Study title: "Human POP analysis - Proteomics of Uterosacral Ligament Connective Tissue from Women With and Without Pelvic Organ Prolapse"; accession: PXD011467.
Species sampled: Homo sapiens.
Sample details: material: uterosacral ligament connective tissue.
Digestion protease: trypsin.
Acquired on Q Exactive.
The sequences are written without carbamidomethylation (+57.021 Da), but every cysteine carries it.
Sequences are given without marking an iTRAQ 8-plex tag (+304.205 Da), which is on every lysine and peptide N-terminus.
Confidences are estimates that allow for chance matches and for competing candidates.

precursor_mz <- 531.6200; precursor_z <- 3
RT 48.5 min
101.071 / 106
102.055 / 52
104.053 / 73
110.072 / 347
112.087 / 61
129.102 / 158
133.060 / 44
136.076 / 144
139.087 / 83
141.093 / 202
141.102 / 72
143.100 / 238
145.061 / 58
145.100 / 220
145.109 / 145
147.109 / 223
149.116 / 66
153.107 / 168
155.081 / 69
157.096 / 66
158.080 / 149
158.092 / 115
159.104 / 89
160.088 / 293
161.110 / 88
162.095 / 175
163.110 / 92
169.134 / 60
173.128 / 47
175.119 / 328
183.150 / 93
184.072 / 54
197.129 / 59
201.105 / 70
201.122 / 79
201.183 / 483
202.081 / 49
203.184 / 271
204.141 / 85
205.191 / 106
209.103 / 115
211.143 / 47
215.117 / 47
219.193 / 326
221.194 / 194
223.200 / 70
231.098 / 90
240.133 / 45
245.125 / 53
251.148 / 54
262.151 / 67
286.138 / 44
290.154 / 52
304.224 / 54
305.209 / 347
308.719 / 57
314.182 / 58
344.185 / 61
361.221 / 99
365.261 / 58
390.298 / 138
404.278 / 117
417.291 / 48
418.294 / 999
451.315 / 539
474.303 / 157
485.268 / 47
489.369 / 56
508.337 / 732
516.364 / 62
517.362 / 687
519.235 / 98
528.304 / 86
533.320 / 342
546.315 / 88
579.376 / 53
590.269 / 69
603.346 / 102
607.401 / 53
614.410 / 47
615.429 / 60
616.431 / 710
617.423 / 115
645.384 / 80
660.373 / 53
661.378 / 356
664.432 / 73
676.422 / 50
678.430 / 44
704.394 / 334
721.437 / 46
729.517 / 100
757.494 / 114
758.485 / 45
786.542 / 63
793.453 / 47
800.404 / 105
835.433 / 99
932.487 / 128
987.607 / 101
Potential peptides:
- LDQPMTEIVSR, high, 90%
Modified residues: only the fixed ones
Mass error: -10.3 ppm
Bonds covered: 10 of 10
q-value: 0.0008
Source protein: Ubiquitin-like modifier-activating enzyme 1 (UBA1, P22314)
Residues: 1011-1021
Taxon: Homo sapiens
Precursor neutral mass: 1591.838 Da
Matched peaks: 101.071 Imm-Q | 102.055 Imm-E | 104.053 Imm-M | 112.087 Imm-R-NH3 | 158.092 y1-NH3 | 175.119 y1 | 245.125 y2-NH3 | 262.151 y2 | 344.185 y6-NH3++ | 361.221 y3 | 390.298 a1 | 418.294 b1 | 474.303 y4 | 533.320 b2 | 603.346 y5 | 661.378 b3 | 704.394 y6 | 835.433 y7 | 932.487 y8
Further peaks fit a co-eluting peptide: LVVLGSGGVGK (3+), giving 451.315 y1 | 508.337 y2 | 517.362 b2 | 616.431 b3 | 664.432 y4 | 729.517 b4 | 786.542 b5 | 987.607 b8